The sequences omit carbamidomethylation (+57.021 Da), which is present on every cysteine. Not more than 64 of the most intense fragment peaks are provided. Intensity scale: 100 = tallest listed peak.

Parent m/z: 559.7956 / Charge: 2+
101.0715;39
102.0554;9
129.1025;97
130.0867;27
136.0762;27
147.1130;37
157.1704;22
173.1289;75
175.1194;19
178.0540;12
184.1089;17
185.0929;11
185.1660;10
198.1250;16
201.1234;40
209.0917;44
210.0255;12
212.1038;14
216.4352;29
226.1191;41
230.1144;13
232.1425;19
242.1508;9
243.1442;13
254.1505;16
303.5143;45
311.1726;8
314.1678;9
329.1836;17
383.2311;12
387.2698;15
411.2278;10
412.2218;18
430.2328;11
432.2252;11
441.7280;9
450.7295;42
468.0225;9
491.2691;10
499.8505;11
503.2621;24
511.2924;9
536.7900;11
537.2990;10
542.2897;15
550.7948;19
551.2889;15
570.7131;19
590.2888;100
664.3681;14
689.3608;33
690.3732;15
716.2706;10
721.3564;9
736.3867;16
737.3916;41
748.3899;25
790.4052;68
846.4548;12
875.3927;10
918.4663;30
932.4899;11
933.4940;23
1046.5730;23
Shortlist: {"SLQTVSAAEGR": "99%"}
PTMs: none; Chemical formula: C45H79N15O18; Error: +3.5 ppm; Backbone bonds with an ion: 8 of 10; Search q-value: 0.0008; Protein match: Protein HflC (KB449_28490, A0ABT6TSJ6); Residues: 104-114; Order not shown by the fragments: S1-L2, A8-E9
Peaks accounted for:
101.0715;39 imm(Q)
102.0554;9 imm(E)
129.1025;97 ?
130.0867;27 ?
136.0762;27 ?
147.1130;37 ?
157.1704;22 ?
173.1289;75 a2
175.1194;19 y1
178.0540;12 ?
184.1089;17 ?
185.0929;11 ?
185.1660;10 ?
198.1250;16 ?
201.1234;40 b2
209.0917;44 ?
210.0255;12 ?
212.1038;14 internal-SAA-H2O
216.4352;29 ?
226.1191;41 ?
230.1144;13 internal-SAA
232.1425;19 y2
242.1508;9 ?
243.1442;13 ?
254.1505;16 ?
303.5143;45 ?
311.1726;8 b3-H2O
314.1678;9 ?
329.1836;17 b3
383.2311;12 ?
387.2698;15 ?
411.2278;10 ?
412.2218;18 b4-H2O
430.2328;11 b4
432.2252;11 y4
441.7280;9 ?
450.7295;42 y9-H2O++
468.0225;9 ?
491.2691;10 ?
499.8505;11 ?
503.2621;24 y5
511.2924;9 b5-H2O
536.7900;11 ?
537.2990;10 ?
542.2897;15 ?
550.7948;19 precursor-H2O++
551.2889;15 precursor-NH3++
570.7131;19 ?
590.2888;100 y6
664.3681;14 ?
689.3608;33 y7
690.3732;15 ?
716.2706;10 ?
721.3564;9 ?
736.3867;16 ?
737.3916;41 ?
748.3899;25 ?
790.4052;68 y8
846.4548;12 ?
875.3927;10 ?
918.4663;30 y9
932.4899;11 ?
933.4940;23 ?
1046.5730;23 ?

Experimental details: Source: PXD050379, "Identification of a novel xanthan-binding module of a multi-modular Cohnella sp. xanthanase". Material from Cohnella sp. was analysed. Conditions of this sample: strain: 56 VKM B-36720; genome: JAZDQE000000000; material: culture supernatant (secretome); extract: in-gel tryptic digest. Proteins were cut into peptides with trypsin. Instrument: Q Exactive HF (fragmentation by HCD).